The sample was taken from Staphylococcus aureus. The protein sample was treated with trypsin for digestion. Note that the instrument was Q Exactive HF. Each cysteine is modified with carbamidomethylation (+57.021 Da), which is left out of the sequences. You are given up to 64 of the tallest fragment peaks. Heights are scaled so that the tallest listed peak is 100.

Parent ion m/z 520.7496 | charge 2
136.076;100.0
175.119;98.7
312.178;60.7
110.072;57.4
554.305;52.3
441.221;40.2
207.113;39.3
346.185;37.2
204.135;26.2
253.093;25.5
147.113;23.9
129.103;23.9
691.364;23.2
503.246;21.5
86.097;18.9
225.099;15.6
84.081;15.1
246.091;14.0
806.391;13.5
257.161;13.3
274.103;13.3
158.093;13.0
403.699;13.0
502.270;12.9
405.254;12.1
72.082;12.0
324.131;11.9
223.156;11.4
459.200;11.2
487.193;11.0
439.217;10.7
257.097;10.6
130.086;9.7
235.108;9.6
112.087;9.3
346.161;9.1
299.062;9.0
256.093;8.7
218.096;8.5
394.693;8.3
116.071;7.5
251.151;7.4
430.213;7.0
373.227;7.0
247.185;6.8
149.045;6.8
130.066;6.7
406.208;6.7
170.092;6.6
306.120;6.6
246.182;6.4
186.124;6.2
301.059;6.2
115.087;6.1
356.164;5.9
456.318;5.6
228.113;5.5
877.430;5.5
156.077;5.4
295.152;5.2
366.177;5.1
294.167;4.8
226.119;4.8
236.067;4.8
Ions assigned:
y1 +R: 175.12
y2 +H: 312.18
y3 +E: 441.22
y4 +I: 554.31
y5 +H: 691.36
y5++: 346.19
y6 +D: 806.39
y6++: 403.70
y7 +A: 877.43
y7++: 439.22
b2 +YA: 235.11
b4 +DH: 487.19
y1-NH3: 158.09
y2-H2O: 294.17
y2-NH3: 295.15
y6-H2O++: 394.69
y7-H2O++: 430.21
a2: 207.11
a4: 459.20
int(HI-CO): 223.16
int(DH-CO): 225.10
int(HI): 251.15
int(DH): 253.09
int(ADH): 324.13
int(DHI): 366.18
imm(L/I): 86.10
imm(H): 110.07
imm(R-NH3): 112.09
imm(Y): 136.08
Proposed sequence: YADHIEHR (0.99)
Chemical formula: C45H65N15O14
Theoretical neutral mass: 1039.4835 Da
Error: +1.1 ppm
Matched intensity: 67%
Cleavages seen: 7 of 7
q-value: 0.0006
Neutral mass: 1039.485 Da
Order taken from the database: none